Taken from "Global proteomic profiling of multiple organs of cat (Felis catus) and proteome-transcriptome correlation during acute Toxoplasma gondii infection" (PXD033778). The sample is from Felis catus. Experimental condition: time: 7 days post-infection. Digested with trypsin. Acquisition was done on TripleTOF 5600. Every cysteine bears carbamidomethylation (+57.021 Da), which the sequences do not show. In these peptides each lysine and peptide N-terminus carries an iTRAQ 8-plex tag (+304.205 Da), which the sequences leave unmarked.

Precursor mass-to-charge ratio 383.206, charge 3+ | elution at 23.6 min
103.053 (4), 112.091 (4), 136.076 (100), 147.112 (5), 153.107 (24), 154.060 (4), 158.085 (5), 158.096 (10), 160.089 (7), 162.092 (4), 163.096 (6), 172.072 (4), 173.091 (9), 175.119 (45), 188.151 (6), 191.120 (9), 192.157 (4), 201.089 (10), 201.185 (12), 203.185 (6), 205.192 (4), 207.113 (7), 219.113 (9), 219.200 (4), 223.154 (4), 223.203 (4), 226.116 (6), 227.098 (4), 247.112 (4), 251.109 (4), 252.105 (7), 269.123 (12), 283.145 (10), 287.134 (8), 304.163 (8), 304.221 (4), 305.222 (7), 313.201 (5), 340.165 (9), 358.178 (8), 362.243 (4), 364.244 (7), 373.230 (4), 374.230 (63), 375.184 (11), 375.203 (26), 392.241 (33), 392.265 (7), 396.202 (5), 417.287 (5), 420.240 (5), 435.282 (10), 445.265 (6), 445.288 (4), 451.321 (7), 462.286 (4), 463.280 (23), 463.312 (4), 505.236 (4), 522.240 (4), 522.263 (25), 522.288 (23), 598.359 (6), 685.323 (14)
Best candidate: SAYFAER
Assignment confidence: firm, 99%
Matched intensity: 47% | Cleavages seen: 6 of 6 | Source protein: Annexin (ANXA5, A0ABI7ZFW7) | Protein's organism: Felis catus | Order taken from the database: none
Peak assignments:
m/z 136.076: imm Y
m/z 175.119: y_1
m/z 219.113: int(FA)
m/z 287.134: y_2-NH3
m/z 304.163: y_2
m/z 358.178: y_3-NH3
m/z 364.244: a_1
m/z 375.203: y_3
m/z 392.241: b_1
m/z 435.282: a_2
m/z 445.265: b_2-H2O
m/z 463.280: b_2
m/z 505.236: y_4-NH3
m/z 522.263: y_4
m/z 598.359: a_3
m/z 685.323: y_5